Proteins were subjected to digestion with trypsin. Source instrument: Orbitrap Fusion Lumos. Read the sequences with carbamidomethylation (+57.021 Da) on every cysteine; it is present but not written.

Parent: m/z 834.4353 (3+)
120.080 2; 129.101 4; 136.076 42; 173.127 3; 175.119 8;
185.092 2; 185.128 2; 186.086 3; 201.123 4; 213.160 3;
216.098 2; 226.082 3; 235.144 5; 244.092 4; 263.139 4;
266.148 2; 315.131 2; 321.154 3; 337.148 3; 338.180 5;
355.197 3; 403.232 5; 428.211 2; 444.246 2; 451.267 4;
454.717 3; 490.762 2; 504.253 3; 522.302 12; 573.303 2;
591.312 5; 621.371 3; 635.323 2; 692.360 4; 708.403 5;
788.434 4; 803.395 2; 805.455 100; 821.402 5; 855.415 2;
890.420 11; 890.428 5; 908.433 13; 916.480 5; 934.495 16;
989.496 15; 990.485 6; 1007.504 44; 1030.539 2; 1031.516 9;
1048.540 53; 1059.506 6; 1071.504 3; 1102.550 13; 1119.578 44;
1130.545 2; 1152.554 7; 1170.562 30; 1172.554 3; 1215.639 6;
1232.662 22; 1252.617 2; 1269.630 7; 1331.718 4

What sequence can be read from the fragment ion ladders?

Precursor m/z = 834.4353, charge = 3+, neutral mass = 2500.284 Da.

y series, C-terminal residue first, counted from water plus a proton (19.018):
y1 175.119: +156.101 = R
y2 338.180: +163.061 = Y
y3 451.267: +113.087 = L/I
y4 522.302: +71.035 = A
y5 621.371: +99.069 = V
y6 708.403: +87.032 = S
y7 805.455: +97.052 = P
y8 934.495: +129.040 = E
y9 1048.540: +114.045 = N
y10 1119.578: +71.038 = A
y11 1232.662: +113.084 = L/I
y12 1331.718: +99.056 = V
From the last y ion up to MH+: 1169.57 = a gap that this step does not resolve

In the b series, reading runs from the N-terminus and begins at a proton (1.007):
b2 201.123: +200.116 = a gap that fits L/I + S, or T + V (order open)
b4 444.246: +243.123 = a gap that fits D + K, or R + S (order open)
b5 591.312: +147.066 = F
b6 692.360: +101.048 = T
b7 821.402: +129.042 = E
b8 908.433: +87.031 = S
b9 1007.504: +99.071 = V
b10 1170.562: +163.058 = Y
b11 1269.630: +99.068 = V

Together the steps give (200.116 Da)(243.123 Da)FTESVYVLANEPSVALYR, with each open stretch written as its mass. L stands for leucine or isoleucine, which have the same mass.

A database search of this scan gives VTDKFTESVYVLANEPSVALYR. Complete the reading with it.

200.116: VT, 200.116 by calculation
243.123: DK, 243.122 by calculation
The peptide's calculated mass is 2500.285 Da.

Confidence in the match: 99%
Peak annotations: [(175.119, "y1"), (338.180, "y2"), (451.267, "y3"), (522.302, "y4"), (621.371, "y5"), (708.403, "y6"), (805.455, "y7"), (403.232, "y7^2+"), (934.495, "y8"), (1048.540, "y9"), (1119.578, "y10"), (1232.662, "y11"), (1331.718, "y12"), (201.123, "b2"), (444.246, "b4"), (591.312, "b5"), (692.360, "b6"), (821.402, "b7"), (908.433, "b8"), (454.717, "b8^2+"), (1007.504, "b9"), (504.253, "b9^2+"), (1170.562, "b10"), (1269.630, "b11"), (635.323, "b11^2+"), (321.154, "y2-NH3"), (788.434, "y7-NH3"), (916.480, "y8-H2O"), (1030.539, "y9-H2O"), (1031.516, "y9-NH3"), (1102.550, "y10-NH3"), (1215.639, "y11-NH3"), (573.303, "b5-H2O"), (803.395, "b7-H2O"), (890.428, "b8-H2O"), (989.496, "b9-H2O"), (1152.554, "b10-H2O"), (1252.617, "b11-NH3"), (173.127, "a2"), (185.092, "int. PS"), (185.128, "int. LA"), (186.086, "int. AN"), (213.160, "int. VL"), (216.098, "int. NE-CO"), (226.082, "int. NE-H2O"), (235.144, "int. VY-CO"), (244.092, "int. NE"), (263.139, "int. VY"), (315.131, "int. ANE"), (355.197, "int. PSVA"), (428.211, "int. LANE"), (120.080, "Imm-F"), (136.076, "Imm-Y")]